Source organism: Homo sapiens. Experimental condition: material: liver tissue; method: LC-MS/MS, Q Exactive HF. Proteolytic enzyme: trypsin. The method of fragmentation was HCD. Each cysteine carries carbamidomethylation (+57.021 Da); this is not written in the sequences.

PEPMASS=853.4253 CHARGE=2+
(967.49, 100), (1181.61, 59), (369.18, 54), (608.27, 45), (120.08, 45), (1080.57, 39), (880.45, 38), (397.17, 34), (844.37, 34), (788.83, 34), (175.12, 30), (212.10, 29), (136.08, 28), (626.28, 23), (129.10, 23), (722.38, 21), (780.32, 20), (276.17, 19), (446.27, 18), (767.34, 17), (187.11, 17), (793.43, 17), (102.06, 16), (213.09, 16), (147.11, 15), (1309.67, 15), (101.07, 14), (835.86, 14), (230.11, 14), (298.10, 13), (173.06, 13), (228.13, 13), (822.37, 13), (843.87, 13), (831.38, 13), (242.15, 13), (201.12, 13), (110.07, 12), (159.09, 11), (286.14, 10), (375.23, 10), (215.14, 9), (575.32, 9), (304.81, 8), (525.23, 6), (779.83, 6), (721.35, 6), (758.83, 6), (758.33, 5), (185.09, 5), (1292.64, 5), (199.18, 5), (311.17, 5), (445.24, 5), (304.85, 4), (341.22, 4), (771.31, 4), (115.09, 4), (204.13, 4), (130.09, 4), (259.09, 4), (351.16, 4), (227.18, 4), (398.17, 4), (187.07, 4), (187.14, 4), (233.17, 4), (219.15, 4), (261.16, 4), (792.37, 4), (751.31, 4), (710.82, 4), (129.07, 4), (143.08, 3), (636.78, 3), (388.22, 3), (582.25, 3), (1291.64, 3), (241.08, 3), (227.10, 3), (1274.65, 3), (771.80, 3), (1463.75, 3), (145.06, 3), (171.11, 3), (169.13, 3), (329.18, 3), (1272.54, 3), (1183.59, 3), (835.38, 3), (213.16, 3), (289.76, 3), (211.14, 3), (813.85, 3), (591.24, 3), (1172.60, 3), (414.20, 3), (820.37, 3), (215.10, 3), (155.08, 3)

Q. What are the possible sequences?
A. [Gln->pyro-Glu]-QADVQTLSSAFEAVTR
Chance of being right: 99%
Competing matches: n/a

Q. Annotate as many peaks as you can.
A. y1 = 175.12, y2 = 276.17, y3 = 375.23, y4 = 446.27, y5 = 575.32, y6 = 722.38, y7 = 793.43, y8 = 880.45, y9 = 967.49, y10 = 1080.57, y11 = 1181.61, y12 = 1309.67, b3 = 298.10, b4 = 397.17, b5 = 525.23, b6 = 626.28, y12-NH3 = 1292.64, b6-H2O = 608.27, b7-H2O = 721.35, a2 = 155.08, a4 = 369.18, int AV = 171.11, int AD = 187.07, int DV-CO = 187.11, int TL-CO = 187.14, int LS = 201.12, int QT-H2O = 212.10, int DV = 215.10, int TL = 215.14, int VQ = 228.13, int QT = 230.11, int ADV = 286.14, int ADVQ = 414.20, immonium Q = 101.07, immonium E = 102.06, immonium F = 120.08

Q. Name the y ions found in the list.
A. y1, y2, y3, y4, y5, y6, y7, y8, y9, y10, y11 and y12.

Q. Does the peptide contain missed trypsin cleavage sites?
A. No, none.

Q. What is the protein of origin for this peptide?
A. Membrane-associated phosphatidylinositol transfer protein 1 (PITPNM1, O00562), residues 450 to 465.

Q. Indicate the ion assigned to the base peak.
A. Ion: y9. m/z: 967.49. Corresponds to the last 9 residues (SSAFEAVTR), charge 1+.